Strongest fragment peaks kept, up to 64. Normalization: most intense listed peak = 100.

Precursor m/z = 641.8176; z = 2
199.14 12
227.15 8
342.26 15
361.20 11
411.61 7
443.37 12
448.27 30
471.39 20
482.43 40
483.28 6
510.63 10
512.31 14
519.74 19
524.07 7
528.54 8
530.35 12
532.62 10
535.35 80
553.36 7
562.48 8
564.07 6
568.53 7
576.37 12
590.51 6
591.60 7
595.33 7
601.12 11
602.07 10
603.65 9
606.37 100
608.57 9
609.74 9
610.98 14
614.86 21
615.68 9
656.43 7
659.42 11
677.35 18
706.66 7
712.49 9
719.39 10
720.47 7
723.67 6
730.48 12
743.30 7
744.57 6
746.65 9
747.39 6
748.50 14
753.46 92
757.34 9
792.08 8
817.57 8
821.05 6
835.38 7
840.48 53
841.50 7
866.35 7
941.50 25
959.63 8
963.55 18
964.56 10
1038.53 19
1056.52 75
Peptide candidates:
  LLDTSFASSE[+57.0215]R: 75%
Neutral mass: 1281.621 Da
Assigned peaks:
y2+ 361.20
y3+ 448.27
y4+ 535.35
y5+ 606.37
y6+ 753.46
y7+ 840.48
y8+ 941.50
y8++ 471.39
y9+ 1056.52
b2+ 227.15
b3+ 342.26
b4+ 443.37
b5+ 530.35
b6+ 677.35
b7+ 748.50
b8+ 835.38
y9-H2O+ 1038.53
b5-H2O+ 512.31
b6-H2O+ 659.42
b7-H2O+ 730.48
b8-H2O+ 817.57
y7+ isotope 841.50

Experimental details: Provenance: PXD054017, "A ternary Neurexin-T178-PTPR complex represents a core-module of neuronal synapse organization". Species in the dataset: Mus musculus and Rattus norvegicus. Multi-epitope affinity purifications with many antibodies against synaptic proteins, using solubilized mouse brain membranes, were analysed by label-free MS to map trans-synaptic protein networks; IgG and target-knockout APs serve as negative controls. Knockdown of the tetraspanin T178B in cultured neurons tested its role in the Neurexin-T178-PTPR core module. The proteins were cleaved with trypsin. Low-resolution MS/MS; allow 0.5 m/z on fragment masses.